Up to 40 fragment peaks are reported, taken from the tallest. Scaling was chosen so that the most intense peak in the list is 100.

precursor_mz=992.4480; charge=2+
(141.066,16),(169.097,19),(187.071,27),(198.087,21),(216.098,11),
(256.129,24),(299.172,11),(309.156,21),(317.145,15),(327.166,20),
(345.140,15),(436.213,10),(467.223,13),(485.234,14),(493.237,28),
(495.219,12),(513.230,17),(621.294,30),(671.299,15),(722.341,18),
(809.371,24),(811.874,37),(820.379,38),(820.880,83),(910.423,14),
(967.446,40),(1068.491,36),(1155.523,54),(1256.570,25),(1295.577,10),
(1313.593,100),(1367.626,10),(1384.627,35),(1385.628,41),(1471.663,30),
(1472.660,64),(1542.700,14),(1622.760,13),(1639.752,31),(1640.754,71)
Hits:
1. GTGEPASAGTSTGTSTGAGSSSR [0.99]
PTMs: none | Calculated mass: 1982.8777 Da | Explained intensity: 71% | Cleavages seen: 16 of 22 | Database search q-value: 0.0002 | Species: Mus musculus | Stretches of unproven order: G1-G3, G17-A18, S20-R23
Matched peaks: 141.066: b2-18 | 169.097: PA internal | 187.071: GE internal | 198.087: b3-18 | 216.098: b3 | 256.129: PAS internal | 317.145: a4 | 327.166: PASA internal | 345.140: b4 | 436.213: y4 | 485.234: a6 | 493.237: y5 | 495.219: b6-18 | 513.230: b6 | 621.294: y7 | 671.299: b8 | 722.341: y8 | 809.371: y9 | 820.379: y19(2+) | 910.423: y10 | 967.446: y11 | 1068.491: y12 | 1155.523: y13 | 1256.570: y14 | 1295.577: y15-18 | 1313.593: y15 | 1384.627: y16 | 1385.628: y16 isotope | 1471.663: y17 | 1542.700: y18 | 1639.752: y19

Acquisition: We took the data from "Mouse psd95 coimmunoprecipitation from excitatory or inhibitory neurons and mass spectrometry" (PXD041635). Organism: Mus musculus. Conditions of this sample: genotype: PSD95-GFP knock-in, Cre in CaMKII excitatory neurons; neuron type: excitatory; extract: GFP nanobody pull-down of PSD95 complexes. Proteolysis was carried out with trypsin. MS instrument: LTQ | fragmentation: HCD.